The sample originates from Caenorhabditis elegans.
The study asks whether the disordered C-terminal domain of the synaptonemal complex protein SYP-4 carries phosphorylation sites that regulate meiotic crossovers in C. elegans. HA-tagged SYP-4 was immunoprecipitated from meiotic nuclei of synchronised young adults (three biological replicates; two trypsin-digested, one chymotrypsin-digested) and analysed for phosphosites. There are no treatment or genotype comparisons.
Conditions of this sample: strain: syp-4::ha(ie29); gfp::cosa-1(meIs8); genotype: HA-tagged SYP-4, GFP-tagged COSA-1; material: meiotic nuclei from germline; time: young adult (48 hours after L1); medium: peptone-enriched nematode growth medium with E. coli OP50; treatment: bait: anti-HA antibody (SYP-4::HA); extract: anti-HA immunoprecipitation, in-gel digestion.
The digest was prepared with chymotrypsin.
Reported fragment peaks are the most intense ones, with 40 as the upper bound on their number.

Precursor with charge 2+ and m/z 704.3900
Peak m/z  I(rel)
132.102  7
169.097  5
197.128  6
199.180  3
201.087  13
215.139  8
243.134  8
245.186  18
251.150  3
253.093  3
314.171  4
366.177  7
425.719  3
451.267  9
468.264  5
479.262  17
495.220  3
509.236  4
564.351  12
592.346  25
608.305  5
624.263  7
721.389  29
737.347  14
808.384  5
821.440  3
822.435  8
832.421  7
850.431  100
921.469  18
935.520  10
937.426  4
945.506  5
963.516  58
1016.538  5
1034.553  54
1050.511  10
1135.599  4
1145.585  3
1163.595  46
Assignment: ILDHLEEIAEIL (99%)
Calculated monoisotopic mass: 1406.7657 Da
Precursor error: -0.2 ppm
Bonds covered: 8 of 11
Source protein: Threonylcarbamoyladenosine tRNA methylthiotransferase (Y92H12BL.1, Q8MXQ7)
Precursor neutral mass: 1406.765 Da
Order not shown by the fragments: I1-H4
Annotation:
mz,ion
132.10,y1
245.19,y2
479.26,b4
592.35,b5
721.39,b6
850.43,b7
425.72,b7^2
963.52,b8
1034.55,b9
1163.60,b10
832.42,b7-18
945.51,b8-18
1016.54,b9-18
1145.59,b10-18
199.18,a2
451.27,a4
564.35,a5
822.44,a7
935.52,a8
1135.60,a10
201.09,internal AE
215.14,internal LE-28
243.13,internal LE
251.15,internal HL
253.09,internal DH
314.17,internal EIA
366.18,internal LDH
495.22,internal DHLE
509.24,internal HLEE